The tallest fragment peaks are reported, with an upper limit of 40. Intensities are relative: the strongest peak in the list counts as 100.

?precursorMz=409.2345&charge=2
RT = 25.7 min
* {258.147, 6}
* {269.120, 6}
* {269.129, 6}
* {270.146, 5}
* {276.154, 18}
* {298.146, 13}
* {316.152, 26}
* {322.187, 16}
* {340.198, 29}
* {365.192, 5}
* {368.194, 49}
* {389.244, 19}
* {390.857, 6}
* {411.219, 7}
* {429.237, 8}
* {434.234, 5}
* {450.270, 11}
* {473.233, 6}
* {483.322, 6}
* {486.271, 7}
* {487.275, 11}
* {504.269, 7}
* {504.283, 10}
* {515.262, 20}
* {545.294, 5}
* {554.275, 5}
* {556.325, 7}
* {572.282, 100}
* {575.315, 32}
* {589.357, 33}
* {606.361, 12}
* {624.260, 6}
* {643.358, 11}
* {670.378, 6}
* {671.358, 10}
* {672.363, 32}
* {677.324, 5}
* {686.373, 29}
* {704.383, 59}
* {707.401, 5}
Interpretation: LDTVLEK
Conf.: 85%
Chemical formula: C36H64N8O13; Calculated mass: 816.4593 Da; Bond coverage: 5 of 6; Precursor neutral mass: 816.454 Da
Annotated peaks: [(276.154, "y(2)"), (389.244, "y(3)"), (589.357, "y(5)"), (704.383, "y(6)"), (429.237, "b(4)"), (671.358, "b(6)"), (258.147, "y(2)-H2O"), (686.373, "y(6)-H2O"), (411.219, "b(4)-H2O"), (316.152, "int. DTV")]

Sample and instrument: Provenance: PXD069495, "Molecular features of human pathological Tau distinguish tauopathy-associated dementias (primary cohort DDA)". The sample was obtained from Homo sapiens. Conditions of this sample: material: cerebral cortex; clinical group: chronic traumatic encephalopathy; extract: sarkosyl-insoluble fraction. The proteins had been digested by trypsin. Acquisition instrument: timsTOF Pro.